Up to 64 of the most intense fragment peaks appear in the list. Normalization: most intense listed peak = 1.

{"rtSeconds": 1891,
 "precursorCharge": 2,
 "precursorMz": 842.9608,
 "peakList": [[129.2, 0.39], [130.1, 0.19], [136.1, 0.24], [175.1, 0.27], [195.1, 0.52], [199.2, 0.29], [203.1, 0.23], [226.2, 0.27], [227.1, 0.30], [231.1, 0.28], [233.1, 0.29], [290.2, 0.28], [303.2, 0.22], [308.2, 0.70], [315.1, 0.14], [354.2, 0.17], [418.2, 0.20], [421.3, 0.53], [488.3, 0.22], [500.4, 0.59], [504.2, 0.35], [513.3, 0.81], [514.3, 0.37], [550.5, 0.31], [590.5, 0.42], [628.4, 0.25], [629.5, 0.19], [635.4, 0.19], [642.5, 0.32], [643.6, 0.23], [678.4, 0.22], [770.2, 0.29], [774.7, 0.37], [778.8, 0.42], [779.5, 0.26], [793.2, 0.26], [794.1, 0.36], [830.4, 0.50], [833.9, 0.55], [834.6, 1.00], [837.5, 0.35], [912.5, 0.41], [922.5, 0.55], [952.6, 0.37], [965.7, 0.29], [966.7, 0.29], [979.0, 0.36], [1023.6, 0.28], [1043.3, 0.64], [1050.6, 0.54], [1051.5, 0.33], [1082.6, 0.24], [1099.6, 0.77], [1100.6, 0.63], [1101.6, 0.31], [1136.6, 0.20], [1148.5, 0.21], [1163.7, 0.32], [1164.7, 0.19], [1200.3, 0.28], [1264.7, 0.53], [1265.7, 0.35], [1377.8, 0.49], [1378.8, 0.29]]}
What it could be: {"HGIITLQAFSEANRK": 0.99}
Mods: none | Theoretical neutral mass: 1683.9057 Da | Error: +0.8 ppm | Explained intensity: 34% | Protein: Rho GTPase-activating protein 42 (Arhgap42, B2RQE8) | Location: 315-329 | Organism: Mus musculus | Measured neutral mass: 1683.907 Da
Matched peaks: [(308.2, "b3"), (922.5, "y8"), (833.9, "parent-H2O 2+"), (1050.6, "y9"), (421.3, "b4"), (1264.7, "y11"), (195.1, "b2"), (1377.8, "y12"), (129.2, "y1-H2O"), (774.7, "y14 2+"), (1265.7, "y11 13C"), (1051.5, "y9 13C"), (1163.7, "y10"), (770.2, "b14 2+"), (1378.8, "y12 13C"), (290.2, "b3-H2O"), (303.2, "y2"), (488.3, "y4"), (635.4, "b6"), (1164.7, "y10 13C")]

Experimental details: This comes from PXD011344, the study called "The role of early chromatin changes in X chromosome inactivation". Taxon: Mus musculus. The sample: strain: TX1072 female embryonic stem cell line or derived clone; material: embryonic stem cell nuclear extract; extract: anti-FLAG immunoprecipitation, on-bead digest. The protein sample was treated with trypsin for digestion. Spectra from Orbitrap Fusion, fragmentation method HCD. Low-resolution MS/MS; allow 0.5 m/z on fragment masses.